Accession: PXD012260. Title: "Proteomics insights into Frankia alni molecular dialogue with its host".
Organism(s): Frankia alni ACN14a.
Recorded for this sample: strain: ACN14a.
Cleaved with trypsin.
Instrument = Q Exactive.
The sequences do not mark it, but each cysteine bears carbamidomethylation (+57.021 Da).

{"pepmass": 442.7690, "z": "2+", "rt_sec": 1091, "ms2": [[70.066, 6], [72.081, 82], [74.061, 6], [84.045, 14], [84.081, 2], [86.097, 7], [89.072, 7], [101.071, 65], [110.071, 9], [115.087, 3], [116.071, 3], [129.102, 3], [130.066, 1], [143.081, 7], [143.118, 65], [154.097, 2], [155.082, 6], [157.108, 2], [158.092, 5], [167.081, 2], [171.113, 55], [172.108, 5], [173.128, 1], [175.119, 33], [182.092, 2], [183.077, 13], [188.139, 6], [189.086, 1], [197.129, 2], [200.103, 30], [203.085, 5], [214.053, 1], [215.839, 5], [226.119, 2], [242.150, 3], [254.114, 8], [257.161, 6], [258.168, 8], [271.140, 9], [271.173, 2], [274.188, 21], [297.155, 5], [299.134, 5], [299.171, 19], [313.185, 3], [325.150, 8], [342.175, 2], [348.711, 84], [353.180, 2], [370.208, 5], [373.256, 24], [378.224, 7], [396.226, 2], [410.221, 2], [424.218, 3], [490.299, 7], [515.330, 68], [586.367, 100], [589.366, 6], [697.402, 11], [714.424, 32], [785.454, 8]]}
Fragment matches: 175.119 -> y1+, 274.188 -> y2+, 373.256 -> y3+, 515.330 -> y5+, 258.168 -> y5++, 586.367 -> y6+, 714.424 -> y7+, 171.113 -> b2+, 299.171 -> b3+, 370.208 -> b4+, 157.108 -> y1-H2O+, 158.092 -> y1-NH3+, 257.161 -> y2-NH3+, 697.402 -> y7-NH3+, 353.180 -> b4-NH3+, 424.218 -> b5-NH3+, 143.118 -> a2+, 271.173 -> a3+, 115.087 -> int(AA-CO), 143.081 -> int(AA), 172.108 -> int(AQ-CO), 200.103 -> int(AQ), 242.150 -> int(AAV), 271.140 -> int(AQA), 313.185 -> int(AAAV), 342.175 -> int(AQAA), 72.081 -> imm(V), 84.045 -> imm(Q-NH3), 101.071 -> imm(Q)
Leading candidate: VAQAAAVVR, 0.99
Calculated mass: 883.5240 Da
Precursor error: -0.6 ppm
Matched intensity: 74%
Backbone bonds with an ion: 6 of 8
From protein: Tellurium resistance protein (Partial match) (FRAAL5606, Q0RE72)
Position in protein: 243-251
Neutral mass: 883.523 Da
Order not fixed by the main ion series: V1-A2